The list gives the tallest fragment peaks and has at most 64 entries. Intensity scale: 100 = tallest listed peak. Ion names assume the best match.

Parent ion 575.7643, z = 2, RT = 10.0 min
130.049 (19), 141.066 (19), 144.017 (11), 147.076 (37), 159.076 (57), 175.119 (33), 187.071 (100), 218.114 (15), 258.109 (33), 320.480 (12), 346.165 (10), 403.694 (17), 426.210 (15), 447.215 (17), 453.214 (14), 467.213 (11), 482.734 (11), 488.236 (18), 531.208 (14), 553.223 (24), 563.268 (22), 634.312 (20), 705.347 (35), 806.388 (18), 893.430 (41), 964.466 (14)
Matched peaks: y1 +Q (147.076) | y2 +A (218.114) | y4 +HA (426.210) | y5 +H (563.268) | y6 +A (634.312) | y7 +A (705.347) | y8 +T (806.388) | y8^2+ (403.694) | y9 +S (893.430) | y9^2+ (447.215) | y10 +A (964.466) | y10^2+ (482.734) | b2 +GE (187.071) | b3 +A (258.109) | b10^2+ (467.213) | y1-NH3 (130.049) | a2 (159.076) | int AHH (346.165)
Ranked matches: {"GEASTAAHHAAQ": "99%"}
Modified residues: none; Formula: C46H71N17O18; Precursor error: -2.0 ppm; Share of listed intensity explained: 77%; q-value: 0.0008; Source protein: LEA5 (RvY_18026-1, A0A1D1W653); Protein positions: 70-81; Organism: Ramazzottius varieornatus; Neutral mass: 1149.514 Da; Cleavage: one end was not made by the enzyme

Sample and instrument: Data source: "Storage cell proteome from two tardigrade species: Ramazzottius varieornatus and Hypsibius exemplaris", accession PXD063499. Organisms in this study: Ramazzottius varieornatus and Hypsibius exemplaris. Recorded for this sample: material: storage cells; treatment: starved 48 h. Digestion protease: trypsin. MS instrument: Orbitrap Exploris 480 | fragmentation: HCD.